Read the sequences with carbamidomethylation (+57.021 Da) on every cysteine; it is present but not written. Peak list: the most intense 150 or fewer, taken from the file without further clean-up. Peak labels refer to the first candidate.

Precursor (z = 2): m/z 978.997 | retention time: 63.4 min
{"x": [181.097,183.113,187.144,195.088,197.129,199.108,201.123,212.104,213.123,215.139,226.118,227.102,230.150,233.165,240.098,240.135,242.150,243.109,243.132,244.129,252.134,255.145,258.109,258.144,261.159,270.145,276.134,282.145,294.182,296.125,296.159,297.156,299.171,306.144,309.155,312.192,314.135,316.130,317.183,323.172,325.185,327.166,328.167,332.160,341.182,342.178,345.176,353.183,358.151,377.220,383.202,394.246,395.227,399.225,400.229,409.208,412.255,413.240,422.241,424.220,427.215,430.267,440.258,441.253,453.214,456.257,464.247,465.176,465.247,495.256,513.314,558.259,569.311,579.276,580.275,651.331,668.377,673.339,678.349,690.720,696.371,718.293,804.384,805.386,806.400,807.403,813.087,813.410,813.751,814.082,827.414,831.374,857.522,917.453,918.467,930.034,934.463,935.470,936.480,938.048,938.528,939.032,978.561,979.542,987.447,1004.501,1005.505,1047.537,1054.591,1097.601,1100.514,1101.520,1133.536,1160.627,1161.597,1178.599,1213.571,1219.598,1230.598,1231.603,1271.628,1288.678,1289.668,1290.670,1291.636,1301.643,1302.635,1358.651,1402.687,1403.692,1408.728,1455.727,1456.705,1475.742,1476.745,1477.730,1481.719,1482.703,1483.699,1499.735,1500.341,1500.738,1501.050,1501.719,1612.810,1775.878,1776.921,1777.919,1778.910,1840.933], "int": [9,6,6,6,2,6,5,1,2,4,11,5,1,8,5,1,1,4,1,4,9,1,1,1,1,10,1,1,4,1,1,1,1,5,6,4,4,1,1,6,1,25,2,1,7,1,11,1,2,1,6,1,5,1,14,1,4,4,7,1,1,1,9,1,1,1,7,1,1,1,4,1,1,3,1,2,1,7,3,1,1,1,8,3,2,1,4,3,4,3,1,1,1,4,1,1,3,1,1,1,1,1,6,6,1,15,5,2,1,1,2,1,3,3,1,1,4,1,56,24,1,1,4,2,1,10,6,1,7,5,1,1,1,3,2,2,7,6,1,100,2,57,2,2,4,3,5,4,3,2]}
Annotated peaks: 181.097 internal-PT-H2O | 183.113 internal-VT-H2O | 187.144 internal-TL-CO | 197.129 internal-TL-H2O | 199.108 internal-PT | 201.123 internal-VT | 215.139 internal-TL | 226.118 b(3)-H2O | 227.102 internal-PE | 244.129 b(3) | 252.134 internal-PTA-H2O | 270.145 internal-PTA | 294.182 internal-TLP-H2O | 296.125 internal-PES-H2O | 312.192 internal-TLP | 314.135 internal-PES | 317.183 a(4) | 327.166 b(4)-H2O | 328.167 b(4)-H2O iso1 | 345.176 b(4) | 383.202 y(3)-NH3 | 400.229 y(3) | 413.240 internal-TLPT | 427.215 internal-PESL | 513.314 y(4) | 558.259 internal-PESLM | 673.339 y(5) | 718.293 internal-PESLMC | 804.384 y(6) | 805.386 y(6) iso1 | 1004.501 y(8) | 1005.505 y(8) iso1 | 1133.536 y(9) | 1213.571 y(10)-NH3 | 1230.598 y(10) | 1231.603 y(10) iso1 | 1301.643 y(11) | 1302.635 y(11) iso1 | 1402.687 y(12) | 1403.692 y(12) iso1 | 1481.719 y(13)-H2O | 1482.703 y(13)-NH3 | 1483.699 y(13)-NH3 iso1 | 1499.735 y(13) | 1500.738 y(13) iso1 | 1612.810 y(14)
Proposed peptide: GSVTLPTAPESLMCLPQR
Confidence: 99%
Mods: only the fixed ones; Elemental formula: C83H141N23O27S2; Monoisotopic mass: 1955.9809 Da; Intensity explained: 67%; Backbone bonds with an ion: 12 of 17; Protein's organism: Leishmania mexicana; Neutral mass: 1955.979 Da
Looks chimeric with: FLEQQNQVLQTKWELLQQVDTSTR (3+, m/z 978.18): 261.159 b(2) | 464.247 y(4) | 579.276 y(5) | 806.400 y(7) | 934.463 y(8) | 1047.537 y(9) | 1160.627 y(10) | 1289.668 y(11) | 1475.742 y(12)

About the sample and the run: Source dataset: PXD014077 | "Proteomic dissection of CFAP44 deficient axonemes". The sample originates from Leishmania mexicana MHOM/GT/2001/U1103. The digesting enzyme was trypsin. Run on Q Exactive, fragmented with HCD.